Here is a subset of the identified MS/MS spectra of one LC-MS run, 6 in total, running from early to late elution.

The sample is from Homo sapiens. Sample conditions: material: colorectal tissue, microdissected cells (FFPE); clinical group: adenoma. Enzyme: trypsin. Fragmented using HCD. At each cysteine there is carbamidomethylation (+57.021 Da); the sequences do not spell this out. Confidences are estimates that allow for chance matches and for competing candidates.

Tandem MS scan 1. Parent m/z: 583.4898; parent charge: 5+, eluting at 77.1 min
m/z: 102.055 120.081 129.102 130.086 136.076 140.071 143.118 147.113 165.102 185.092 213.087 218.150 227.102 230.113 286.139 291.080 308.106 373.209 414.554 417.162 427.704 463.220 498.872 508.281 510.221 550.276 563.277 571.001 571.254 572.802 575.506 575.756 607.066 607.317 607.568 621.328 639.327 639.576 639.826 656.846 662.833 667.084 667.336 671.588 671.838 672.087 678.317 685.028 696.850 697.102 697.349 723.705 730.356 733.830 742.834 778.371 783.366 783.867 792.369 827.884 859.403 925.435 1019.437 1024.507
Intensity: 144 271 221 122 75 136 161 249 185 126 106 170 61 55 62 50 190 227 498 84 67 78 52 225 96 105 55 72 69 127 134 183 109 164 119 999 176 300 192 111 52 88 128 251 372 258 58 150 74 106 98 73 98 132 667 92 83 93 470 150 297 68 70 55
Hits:
1. ETEERTDGERVAEVAPEERENVAVAK [fairly high, 90%]
Mods: none
Theoretical neutral mass: 2912.4112 Da
Intensity explained: 43%
Stretches of unproven order: E1-D7, G8-V14, E18-V24
Labelled peaks:
147.113: y_1
218.150: y_2
508.281: y_9(2+)
572.802: y_10(2+)
621.328: y_11(2+)
414.554: y_11(3+)
656.846: y_12(2+)
685.028: y_19(3+)
129.102: y_1-H2O
130.086: y_1-NH3
213.087: b_2-H2O
678.317: b_12-H2O(2+)
742.834: b_13-H2O(2+)
792.369: b_14-H2O(2+)
827.884: b_15-H2O(2+)
102.055: a_1
227.102: internal PE

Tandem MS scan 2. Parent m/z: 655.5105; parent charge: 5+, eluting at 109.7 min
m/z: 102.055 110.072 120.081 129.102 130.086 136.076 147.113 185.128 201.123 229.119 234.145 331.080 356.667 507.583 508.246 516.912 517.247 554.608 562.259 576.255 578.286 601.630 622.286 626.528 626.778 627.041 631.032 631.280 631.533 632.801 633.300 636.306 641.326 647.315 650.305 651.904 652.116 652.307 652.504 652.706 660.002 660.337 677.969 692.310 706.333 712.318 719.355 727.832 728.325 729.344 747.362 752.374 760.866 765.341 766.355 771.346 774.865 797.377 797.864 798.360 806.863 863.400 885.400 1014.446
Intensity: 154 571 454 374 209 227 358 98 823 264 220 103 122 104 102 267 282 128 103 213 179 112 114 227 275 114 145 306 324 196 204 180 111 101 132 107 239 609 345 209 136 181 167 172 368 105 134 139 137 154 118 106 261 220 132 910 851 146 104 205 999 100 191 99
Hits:
1. ERLQNEDEHIFHIASAAERDDQNSSFSK [high, 99%]
Mods: none
Theoretical neutral mass: 3272.5083 Da
Intensity explained: 55%
Stretches of unproven order: E1-D7, A17-D21, Q22-F26
Labelled peaks:
147.113: y_1
234.145: y_2
797.377: y_7
692.310: y_12(2+)
727.832: y_13(2+)
771.346: y_14(2+)
806.863: y_15(2+)
863.400: y_16(2+)
885.400: b_7
1014.446: b_8
576.255: b_9(2+)
632.801: b_10(2+)
706.333: b_11(2+)
774.865: b_12(2+)
516.912: b_12(3+)
554.608: b_13(3+)
578.286: b_14(3+)
129.102: y_1-H2O
130.086: y_1-NH3
797.864: y_15-H2O(2+)
798.360: y_15-NH3(2+)
752.374: b_6-H2O
766.355: b_12-NH3(2+)
102.055: a_1
651.904: prec-H2O(5+)
185.128: internal IA
110.072: Imm-H
120.081: Imm-F
517.247: b_12(3+) iso1
633.300: b_10(2+) iso1

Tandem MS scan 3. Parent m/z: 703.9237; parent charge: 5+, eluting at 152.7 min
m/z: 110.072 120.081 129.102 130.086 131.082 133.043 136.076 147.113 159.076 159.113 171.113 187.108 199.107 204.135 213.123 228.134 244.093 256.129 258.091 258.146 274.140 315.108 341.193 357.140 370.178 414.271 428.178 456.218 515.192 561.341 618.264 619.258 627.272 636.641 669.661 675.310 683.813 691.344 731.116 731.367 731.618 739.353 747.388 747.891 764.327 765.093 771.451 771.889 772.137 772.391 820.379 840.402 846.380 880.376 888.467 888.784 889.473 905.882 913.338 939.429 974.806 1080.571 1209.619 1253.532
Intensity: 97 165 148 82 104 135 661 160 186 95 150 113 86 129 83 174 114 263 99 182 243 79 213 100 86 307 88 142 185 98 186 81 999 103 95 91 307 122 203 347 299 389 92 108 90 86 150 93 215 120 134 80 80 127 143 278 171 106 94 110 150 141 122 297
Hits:
1. SAVQGPPERDLCGCYSVSSVLPGCAEPWN(+0.98)HGK [fairly high, 90%]
Mods: deamidation on N29
Theoretical neutral mass: 3514.5704 Da
Intensity explained: 56%
Stretches of unproven order: S1-A2, Q4-C14, Y15-V17, S18-V20, P22-C24, A25-E26, P27-W28
Labelled peaks:
147.113: y_1
204.135: y_2
341.193: y_3
456.218: y_4
739.353: y_6
370.178: y_6(2+)
939.429: y_8
1253.532: y_11
627.272: y_11(2+)
683.813: y_12(2+)
820.379: y_15(2+)
159.076: b_2
258.146: b_3
764.327: b_14(2+)
129.102: y_1-H2O
130.086: y_1-NH3
187.108: y_2-NH3
618.264: y_11-H2O(2+)
675.310: b_13-H2O(2+)
880.376: b_16-H2O(2+)
131.082: a_2
171.113: internal AV
228.134: internal VQ
256.129: internal SVS-H2O
274.140: internal SVS
515.192: internal PGCAE
110.072: Imm-H
133.043: Imm-C(cam)
136.076: Imm-Y

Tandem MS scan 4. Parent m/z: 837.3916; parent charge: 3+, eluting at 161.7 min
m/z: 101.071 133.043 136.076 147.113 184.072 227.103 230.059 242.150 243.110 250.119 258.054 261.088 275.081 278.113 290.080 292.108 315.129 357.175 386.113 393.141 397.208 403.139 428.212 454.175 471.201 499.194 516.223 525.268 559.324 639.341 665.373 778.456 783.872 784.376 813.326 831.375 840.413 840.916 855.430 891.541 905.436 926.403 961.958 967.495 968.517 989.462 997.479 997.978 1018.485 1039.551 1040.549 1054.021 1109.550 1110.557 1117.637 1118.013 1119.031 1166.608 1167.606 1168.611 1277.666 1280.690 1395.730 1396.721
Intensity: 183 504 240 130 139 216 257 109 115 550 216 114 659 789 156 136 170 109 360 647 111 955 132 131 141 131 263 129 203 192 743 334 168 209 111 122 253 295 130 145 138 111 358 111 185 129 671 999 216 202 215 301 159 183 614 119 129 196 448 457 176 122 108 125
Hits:
1. CNQIANELCECPELLGSAFRK at M+1 [fairly high, 90%]
Mods: only the fixed ones
Theoretical neutral mass: 2508.1560 Da
Intensity explained: 60%
Stretches of unproven order: C1-N2, N6-E7, C9-E10, P12-E13, G16-R20
Labelled peaks:
147.113: y_1
665.373: y_6
778.456: y_7
891.541: y_8
1117.637: y_10
559.324: y_10(2+)
1277.666: y_11
639.341: y_11(2+)
783.872: y_13(2+)
840.413: y_14(2+)
961.958: y_16(2+)
997.479: y_17(2+)
1054.021: y_18(2+)
275.081: b_2
403.139: b_3
516.223: b_4
258.054: b_2-NH3
386.113: b_3-NH3
499.194: b_4-NH3
813.326: b_7-NH3
926.403: b_8-NH3
133.043: a_1
227.103: internal PE
242.150: internal QI
243.110: internal NQ
290.080: internal CE
315.129: internal ANE
357.175: internal NEL
428.212: internal IANE
101.071: Imm-Q
784.376: y_13(2+) iso1
840.916: y_14(2+) iso1
997.978: y_17(2+) iso1

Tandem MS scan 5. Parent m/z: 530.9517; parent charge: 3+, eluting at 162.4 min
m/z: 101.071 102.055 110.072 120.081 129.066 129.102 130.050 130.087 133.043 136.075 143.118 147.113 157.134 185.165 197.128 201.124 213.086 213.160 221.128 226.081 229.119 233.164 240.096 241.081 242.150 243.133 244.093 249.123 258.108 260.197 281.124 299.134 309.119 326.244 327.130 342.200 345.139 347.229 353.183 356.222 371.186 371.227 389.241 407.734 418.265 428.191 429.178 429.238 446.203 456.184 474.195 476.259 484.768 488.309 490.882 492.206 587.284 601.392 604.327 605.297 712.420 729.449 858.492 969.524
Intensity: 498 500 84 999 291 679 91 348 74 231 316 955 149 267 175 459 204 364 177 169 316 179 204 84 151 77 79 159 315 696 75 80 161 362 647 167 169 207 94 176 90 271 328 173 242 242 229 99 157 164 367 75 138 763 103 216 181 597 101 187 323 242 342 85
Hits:
1. ENTFLQEQLVELK [high, 99%]
Mods: none
Theoretical neutral mass: 1589.8301 Da
Intensity explained: 73%
Stretches of unproven order: E1-N2
Labelled peaks:
147.113: y_1
260.197: y_2
389.241: y_3
488.309: y_4
601.392: y_5
729.449: y_6
858.492: y_7
244.093: b_2
345.139: b_3
492.206: b_4
605.297: b_5
129.102: y_1-H2O
130.087: y_1-NH3
371.227: y_3-H2O
712.420: y_6-NH3
356.222: y_6-H2O(2+)
969.524: y_8-NH3
226.081: b_2-H2O
327.130: b_3-H2O
474.195: b_4-H2O
587.284: b_5-H2O
102.055: a_1
185.165: internal LV-CO
201.124: internal VE-CO
213.160: internal LV
221.128: internal TF-CO
229.119: internal VE
240.096: internal QE-H2O
242.150: internal LQ
243.133: internal EL
249.123: internal TF
258.108: internal QE
342.200: internal LVE
101.071: Imm-Q
120.081: Imm-F

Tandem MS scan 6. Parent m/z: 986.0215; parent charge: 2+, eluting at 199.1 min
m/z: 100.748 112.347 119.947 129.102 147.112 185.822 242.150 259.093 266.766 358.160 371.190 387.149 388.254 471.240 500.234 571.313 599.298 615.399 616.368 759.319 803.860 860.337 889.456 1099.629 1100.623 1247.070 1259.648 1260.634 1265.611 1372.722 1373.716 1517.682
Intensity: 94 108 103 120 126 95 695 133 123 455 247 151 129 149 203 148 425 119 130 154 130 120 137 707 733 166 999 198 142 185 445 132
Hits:
1. LQEEVICPICLDILQK [high, 99%]
Mods: only the fixed ones
Theoretical neutral mass: 1970.0217 Da
Intensity explained: 59%
Stretches of unproven order: L1-Q2, P8-L11, D12-I13, L14-Q15
Labelled peaks:
147.112: y_1
388.254: y_3
616.368: y_5
1099.629: y_9
1259.648: y_10
1372.722: y_11
242.150: b_2
371.190: b_3
500.234: b_4
599.298: b_5
129.102: y_1-H2O
259.093: internal EE
358.160: internal EEV
387.149: internal QEE